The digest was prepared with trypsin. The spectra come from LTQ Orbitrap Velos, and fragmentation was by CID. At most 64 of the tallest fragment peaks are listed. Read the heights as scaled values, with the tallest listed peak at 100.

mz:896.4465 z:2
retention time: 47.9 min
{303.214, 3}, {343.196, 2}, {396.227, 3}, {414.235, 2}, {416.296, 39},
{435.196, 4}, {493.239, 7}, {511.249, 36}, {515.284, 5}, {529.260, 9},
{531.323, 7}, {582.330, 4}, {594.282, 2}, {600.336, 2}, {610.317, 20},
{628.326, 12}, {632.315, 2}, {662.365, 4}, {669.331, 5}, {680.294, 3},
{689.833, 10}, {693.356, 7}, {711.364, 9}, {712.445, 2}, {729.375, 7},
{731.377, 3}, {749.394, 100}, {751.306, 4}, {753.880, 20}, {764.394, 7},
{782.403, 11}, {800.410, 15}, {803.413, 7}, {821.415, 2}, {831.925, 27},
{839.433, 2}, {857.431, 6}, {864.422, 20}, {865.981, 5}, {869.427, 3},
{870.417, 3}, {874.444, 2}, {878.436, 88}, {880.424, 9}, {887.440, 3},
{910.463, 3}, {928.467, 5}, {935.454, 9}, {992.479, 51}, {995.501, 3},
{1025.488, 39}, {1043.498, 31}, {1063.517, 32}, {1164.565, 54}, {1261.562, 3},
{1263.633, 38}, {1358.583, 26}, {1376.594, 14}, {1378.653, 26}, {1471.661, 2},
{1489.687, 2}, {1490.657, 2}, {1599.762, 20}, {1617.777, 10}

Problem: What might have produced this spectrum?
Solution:
1. EGVKN[Deamidated]VTAGAN[Deamidated]SMDIKR - 0.99

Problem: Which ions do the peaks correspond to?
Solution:
  303.21 y2
  343.20 int(VKN[Deamidated])
  396.23 b4-H2O
  414.24 b4
  416.30 y3
  511.25 b5-H2O
  529.26 b5
  531.32 y4
  600.34 a6
  610.32 b6-H2O
  628.33 b6
  632.32 y12^2
  662.37 y5
  680.29 b14-NH3^2
  689.83 y13^2
  711.36 b7-H2O
  729.38 b7
  731.38 y6-H2O
  749.39 y6
  753.88 y14^2
  782.40 b8-H2O
  800.41 b8
  803.41 y15^2
  831.93 y16^2
  857.43 b9
  864.42 y7
  887.44 p-H2O^2
  910.46 b10-H2O
  928.47 b10
  935.45 y8
  992.48 y9
  1025.49 b11-H2O
  1043.50 b11
  1063.52 y10
  1164.57 y11
  1261.56 b13
  1263.63 y12
  1358.58 b14-H2O
  1376.59 b14
  1378.65 y13
  1471.66 b15-H2O
  1489.69 b15
  1599.76 b16-H2O
  1617.78 b16

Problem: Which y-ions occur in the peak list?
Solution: y2, y3, y4, y5, y6, y7, y8, y9, y10, y11, y12, y13, y14, y15 and y16.

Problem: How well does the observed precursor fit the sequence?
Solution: That is an error of -2.7 ppm, since the calculated m/z is 896.4489.

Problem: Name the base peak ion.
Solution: That peak, m/z 749.394, is y6: the last 6 residues (SMDIKR), charge 1+.